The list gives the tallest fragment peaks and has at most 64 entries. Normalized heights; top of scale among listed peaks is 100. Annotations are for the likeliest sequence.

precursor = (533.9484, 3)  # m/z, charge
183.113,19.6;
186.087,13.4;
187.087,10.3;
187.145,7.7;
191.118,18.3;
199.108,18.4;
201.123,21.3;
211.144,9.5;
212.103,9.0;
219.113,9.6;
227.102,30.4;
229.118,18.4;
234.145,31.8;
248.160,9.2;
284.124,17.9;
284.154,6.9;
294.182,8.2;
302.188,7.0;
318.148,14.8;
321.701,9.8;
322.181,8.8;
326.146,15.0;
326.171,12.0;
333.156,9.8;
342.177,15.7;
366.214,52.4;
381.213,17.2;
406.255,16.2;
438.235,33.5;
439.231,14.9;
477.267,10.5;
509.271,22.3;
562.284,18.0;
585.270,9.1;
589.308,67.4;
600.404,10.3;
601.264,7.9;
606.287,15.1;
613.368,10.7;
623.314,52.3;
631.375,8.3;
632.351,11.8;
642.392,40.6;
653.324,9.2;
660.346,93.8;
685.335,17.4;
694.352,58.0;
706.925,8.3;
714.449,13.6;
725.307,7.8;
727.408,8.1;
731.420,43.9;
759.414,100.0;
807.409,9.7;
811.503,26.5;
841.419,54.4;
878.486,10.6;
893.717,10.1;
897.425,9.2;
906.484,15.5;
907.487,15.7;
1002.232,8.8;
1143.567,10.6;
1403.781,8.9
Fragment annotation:
234.145: y2+ +SK
381.213: y3+ +F
438.235: y4+ +G
509.271: y5+ +A
623.314: y6+ +N
694.352: y7+ +A
841.419: y8+ +F
589.308: b5+
660.346: b6+ +A
759.414: b7+ +V
906.484: b8+ +F
606.287: y6-NH3+
187.087: b2-H2O+
632.351: a6+
731.420: a7+
878.486: a8+
186.087: internal-AN
191.118: internal-FA-CO
201.123: internal-LD-CO
219.113: internal-FA
229.118: internal-LD
333.156: internal-FAN
907.487: b8+ 13C
Top candidate: FGRLDAVFANAGFSK
Confidence in the match: high, 99%
Modifications: none | Elemental formula: C74H110N20O20 | Calculated monoisotopic mass: 1598.8205 Da | Mass error: +1.8 ppm | Share of listed intensity explained: 57% | Bonds covered: 9 of 14 | Protein's organism: Chlorobaculum tepidum | Observed mass: 1598.823 Da

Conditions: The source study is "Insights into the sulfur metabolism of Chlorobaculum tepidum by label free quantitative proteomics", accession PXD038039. Species of origin: Chlorobaculum tepidum TLS. Experimental condition: material: whole cell lysate; time: 40 hours post incubation. Protease: trypsin. Fragmentation = HCD.